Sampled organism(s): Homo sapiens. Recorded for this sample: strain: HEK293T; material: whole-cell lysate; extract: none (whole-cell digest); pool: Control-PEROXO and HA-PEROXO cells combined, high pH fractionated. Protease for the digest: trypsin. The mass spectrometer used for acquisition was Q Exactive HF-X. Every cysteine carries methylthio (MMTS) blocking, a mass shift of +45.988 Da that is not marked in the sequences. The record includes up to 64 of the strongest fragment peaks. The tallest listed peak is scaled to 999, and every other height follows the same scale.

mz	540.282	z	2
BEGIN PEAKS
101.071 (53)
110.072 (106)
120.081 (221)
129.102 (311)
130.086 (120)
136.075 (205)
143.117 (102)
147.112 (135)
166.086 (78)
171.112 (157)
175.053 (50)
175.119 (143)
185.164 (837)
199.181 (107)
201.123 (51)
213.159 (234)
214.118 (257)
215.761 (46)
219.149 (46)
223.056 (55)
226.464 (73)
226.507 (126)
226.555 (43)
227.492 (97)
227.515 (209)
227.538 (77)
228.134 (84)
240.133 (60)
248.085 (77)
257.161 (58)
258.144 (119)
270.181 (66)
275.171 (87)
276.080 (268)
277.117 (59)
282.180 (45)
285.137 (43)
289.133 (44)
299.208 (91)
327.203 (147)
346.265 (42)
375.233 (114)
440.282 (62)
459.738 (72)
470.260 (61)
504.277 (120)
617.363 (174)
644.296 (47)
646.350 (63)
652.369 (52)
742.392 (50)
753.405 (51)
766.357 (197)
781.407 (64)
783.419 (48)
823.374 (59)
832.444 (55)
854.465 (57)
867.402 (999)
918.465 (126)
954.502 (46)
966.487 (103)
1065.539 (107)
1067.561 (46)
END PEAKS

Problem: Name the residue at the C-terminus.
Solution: Arginine, symbol R.

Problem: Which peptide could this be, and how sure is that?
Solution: LVTCLESLR
Confidence: high, 99%
Competing matches: n/a

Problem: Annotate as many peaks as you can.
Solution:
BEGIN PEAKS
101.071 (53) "none"
110.072 (106) "none"
120.081 (221) "none"
129.102 (311) "none"
130.086 (120) "none"
136.075 (205) "none"
143.117 (102) "none"
147.112 (135) "none"
166.086 (78) "none"
171.112 (157) "none"
175.053 (50) "none"
175.119 (143) "y1"
185.164 (837) "a2"
199.181 (107) "none"
201.123 (51) "none"
213.159 (234) "b2"
214.118 (257) "none"
215.761 (46) "none"
219.149 (46) "none"
223.056 (55) "none"
226.464 (73) "none"
226.507 (126) "none"
226.555 (43) "none"
227.492 (97) "none"
227.515 (209) "none"
227.538 (77) "none"
228.134 (84) "none"
240.133 (60) "none"
248.085 (77) "none"
257.161 (58) "none"
258.144 (119) "none"
270.181 (66) "none"
275.171 (87) "none"
276.080 (268) "none"
277.117 (59) "none"
282.180 (45) "none"
285.137 (43) "none"
289.133 (44) "none"
299.208 (91) "none"
327.203 (147) "none"
346.265 (42) "none"
375.233 (114) "y3"
440.282 (62) "none"
459.738 (72) "none"
470.260 (61) "none"
504.277 (120) "y4"
617.363 (174) "y5"
644.296 (47) "none"
646.350 (63) "none"
652.369 (52) "none"
742.392 (50) "none"
753.405 (51) "none"
766.357 (197) "y6"
781.407 (64) "none"
783.419 (48) "none"
823.374 (59) "none"
832.444 (55) "none"
854.465 (57) "none"
867.402 (999) "y7"
918.465 (126) "none"
954.502 (46) "none"
966.487 (103) "y8"
1065.539 (107) "none"
1067.561 (46) "none"
END PEAKS

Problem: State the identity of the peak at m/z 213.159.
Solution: That peak, m/z 213.159, is b2: the first 2 residues (LV), charge 1+.